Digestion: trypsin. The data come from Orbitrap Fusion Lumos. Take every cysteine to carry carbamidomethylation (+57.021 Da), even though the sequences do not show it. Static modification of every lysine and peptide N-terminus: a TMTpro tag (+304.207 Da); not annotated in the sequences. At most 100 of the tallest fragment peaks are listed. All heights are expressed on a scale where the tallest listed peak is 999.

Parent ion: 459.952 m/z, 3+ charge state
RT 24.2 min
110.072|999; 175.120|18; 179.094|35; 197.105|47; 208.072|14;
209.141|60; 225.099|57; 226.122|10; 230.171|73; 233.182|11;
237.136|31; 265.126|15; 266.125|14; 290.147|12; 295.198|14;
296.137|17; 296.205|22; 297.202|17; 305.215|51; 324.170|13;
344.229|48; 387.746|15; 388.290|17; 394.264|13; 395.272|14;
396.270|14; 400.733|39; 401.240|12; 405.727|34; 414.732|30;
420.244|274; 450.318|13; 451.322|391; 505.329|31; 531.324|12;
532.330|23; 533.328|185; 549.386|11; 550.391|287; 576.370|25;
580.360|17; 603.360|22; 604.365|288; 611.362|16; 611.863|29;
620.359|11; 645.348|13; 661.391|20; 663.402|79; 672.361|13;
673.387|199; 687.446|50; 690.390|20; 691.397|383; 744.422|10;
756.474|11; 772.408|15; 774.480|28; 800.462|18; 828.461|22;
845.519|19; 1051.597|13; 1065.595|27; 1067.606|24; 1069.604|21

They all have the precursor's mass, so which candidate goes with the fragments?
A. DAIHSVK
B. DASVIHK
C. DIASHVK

C, peptide DIASHVK. The number of matched b and y ions is 8 for A, 2 for B and 13 for C.

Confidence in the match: 99%
Peak labels: y1 +K 451.322; y2 +V 550.391; y3 +H 687.446; y3(2+) 344.229; y4 +S 774.480; y4(2+) 387.746; y5 +A 845.519; b1 +D 420.244; b2 +I 533.328; b3 +A 604.365; b4 +S 691.397; b5 +H 828.461; b5(2+) 414.732; y4-H2O 756.474; b4-H2O 673.387; b5-H2O(2+) 405.727; a2 505.329; a3 576.370; a4 663.402; a5 800.462; internal SH-CO 197.105; internal HV-CO 209.141; internal SH 225.099; internal HV 237.136; internal ASH 296.137; internal SHV 324.170; imm. H 110.072; intact tag 305.215